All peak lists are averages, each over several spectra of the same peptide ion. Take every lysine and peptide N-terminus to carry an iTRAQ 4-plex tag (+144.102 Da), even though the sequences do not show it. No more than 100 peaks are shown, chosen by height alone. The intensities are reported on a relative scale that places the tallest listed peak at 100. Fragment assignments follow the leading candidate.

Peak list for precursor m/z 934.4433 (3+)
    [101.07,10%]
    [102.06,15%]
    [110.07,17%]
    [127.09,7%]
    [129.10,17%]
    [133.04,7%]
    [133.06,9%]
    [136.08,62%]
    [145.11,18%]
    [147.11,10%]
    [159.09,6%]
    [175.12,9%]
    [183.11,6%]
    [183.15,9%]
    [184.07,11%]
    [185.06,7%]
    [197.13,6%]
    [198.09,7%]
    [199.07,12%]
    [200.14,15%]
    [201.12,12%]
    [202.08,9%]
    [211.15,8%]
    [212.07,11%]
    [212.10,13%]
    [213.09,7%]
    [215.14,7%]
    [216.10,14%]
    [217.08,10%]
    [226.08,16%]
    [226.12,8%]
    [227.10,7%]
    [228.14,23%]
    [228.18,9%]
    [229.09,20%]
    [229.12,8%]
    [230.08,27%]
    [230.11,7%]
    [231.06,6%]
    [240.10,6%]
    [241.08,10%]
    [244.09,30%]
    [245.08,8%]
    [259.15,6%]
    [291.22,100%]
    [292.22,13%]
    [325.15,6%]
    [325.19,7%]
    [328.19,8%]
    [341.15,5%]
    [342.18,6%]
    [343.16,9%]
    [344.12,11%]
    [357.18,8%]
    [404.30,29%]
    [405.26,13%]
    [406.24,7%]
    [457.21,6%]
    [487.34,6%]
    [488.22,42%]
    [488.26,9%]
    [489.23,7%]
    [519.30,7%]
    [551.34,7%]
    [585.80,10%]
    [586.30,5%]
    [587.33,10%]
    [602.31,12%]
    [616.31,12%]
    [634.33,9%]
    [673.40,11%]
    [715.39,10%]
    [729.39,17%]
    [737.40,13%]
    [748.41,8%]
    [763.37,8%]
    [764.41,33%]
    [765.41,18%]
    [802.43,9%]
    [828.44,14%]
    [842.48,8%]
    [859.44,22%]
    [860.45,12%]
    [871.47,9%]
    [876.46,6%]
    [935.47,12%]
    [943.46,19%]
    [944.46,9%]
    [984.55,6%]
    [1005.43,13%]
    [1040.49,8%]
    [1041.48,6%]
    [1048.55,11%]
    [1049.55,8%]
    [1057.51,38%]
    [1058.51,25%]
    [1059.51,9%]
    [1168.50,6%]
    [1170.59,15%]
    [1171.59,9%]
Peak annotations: 102.06 E immonium, 145.11 whole tag, 259.15 b1, 291.22 y1, 292.22 y1 iso1, 343.16 int NDI, 344.12 int NDN, 357.18 int LNE, 404.30 y2, 457.21 int LNDN, 487.34 y3-CH4SO, 488.22 b3, 489.23 b3 iso1, 551.34 y3, 673.40 y5-CH4SO, 737.40 y5, 828.44 b6, 943.46 b7, 944.46 b7 iso1, 1040.49 b8-NH3, 1041.48 b8-NH3 iso1, 1048.55 y8-H3PO4, 1049.55 y8-H3PO4 iso1, 1057.51 b8, 1058.51 b8 iso1, 1059.51 b8 iso2, 1170.59 b9, 1171.59 b9 iso1
Peptide: NNDILNDNILNEELS[Phospho]EGEM[Oxidation]IK
ID confidence: 99%
Mods: phosphorylation on S15 and oxidation on M19
Chemical formula: C108[13C]6H190N29[15N]2O46PS
Theoretical neutral mass: 2800.3082 Da
Bond coverage: 10 of 20
Order taken from the database: N2-D3, I4-N6, L10-E16, G17-E18

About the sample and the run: Sample organism: Plasmodium falciparum. Fragmentation method: HCD.